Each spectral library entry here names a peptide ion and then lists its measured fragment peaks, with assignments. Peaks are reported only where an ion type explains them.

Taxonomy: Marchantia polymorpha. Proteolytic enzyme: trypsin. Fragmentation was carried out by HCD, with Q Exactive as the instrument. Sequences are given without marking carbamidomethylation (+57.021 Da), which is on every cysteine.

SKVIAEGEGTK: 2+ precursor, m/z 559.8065
129.103 (999) [y1-H2O+]
147.113 (57) [y1+]
198.125 (78) [b2-H2O+]
199.109 (40) [b2-NH3+]
216.135 (429) [b2+]
248.162 (34) [y2+]
297.193 (194) [b3-H2O+]
305.184 (79) [y3+]
315.204 (260) [b3+]
428.290 (47) [b4+]
491.250 (129) [y5+]
516.291 (63) [y10++]
620.290 (110) [y6+]
691.329 (305) [y7+]
804.414 (522) [y8+]
903.484 (475) [y9+]
Reliability: 0.99